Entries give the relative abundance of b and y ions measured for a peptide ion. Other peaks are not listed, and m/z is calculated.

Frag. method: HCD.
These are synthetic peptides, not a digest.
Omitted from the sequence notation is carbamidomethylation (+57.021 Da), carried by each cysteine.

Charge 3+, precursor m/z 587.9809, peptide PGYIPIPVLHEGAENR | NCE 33
155.081 (58) "b2+"
175.119 (49) "y1+"
289.162 (12) "y2+"
318.145 (77) "b3+"
406.686 (15) "y7++"
431.229 (15) "b4+"
463.228 (16) "y8++"
512.762 (5) "y9++"
528.282 (7) "b5+"
546.263 (21) "y5+"
561.289 (100) "y10++"
641.366 (8) "b6+"
666.357 (18) "y12++"
675.306 (25) "y6+"
722.899 (5) "y13++"
804.431 (7) "y14++"
812.365 (38) "y7+"
925.449 (19) "y8+"
1121.570 (75) "y10+"
1331.707 (16) "y12+"

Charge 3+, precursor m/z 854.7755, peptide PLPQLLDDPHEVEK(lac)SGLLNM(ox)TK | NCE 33
147.113 (28) "y1+"
211.144 (32) "b2+"
248.160 (13) "y2+"
395.196 (15) "y3+"
436.255 (13) "b4+"
509.239 (22) "y4+"
622.323 (14) "y5+"
742.375 (14) "b13++"
787.398 (35) "y13++"
835.925 (100) "y14++"
879.460 (28) "y8+"
892.477 (18) "b8+"
1007.494 (11) "y17++"
1064.036 (24) "y18++"
1128.065 (8) "y19++"
1176.591 (23) "y20++"
1208.607 (27) "b21++"
1208.619 (27) "y10+"
1307.688 (20) "y11+"
1436.730 (17) "y12+"
1670.842 (14) "y14+"

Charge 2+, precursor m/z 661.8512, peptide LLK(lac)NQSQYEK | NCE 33
147.113 (20) "y1+"
227.175 (18) "b2+"
276.155 (13) "y2+"
427.292 (21) "b3+"
439.219 (27) "y3+"
548.767 (17) "y8++"
567.277 (10) "y4+"
605.309 (4) "y9++"
654.309 (40) "y5+"
782.368 (21) "y6+"
896.411 (100) "y7+"
1096.527 (95) "y8+"
1209.611 (18) "y9+"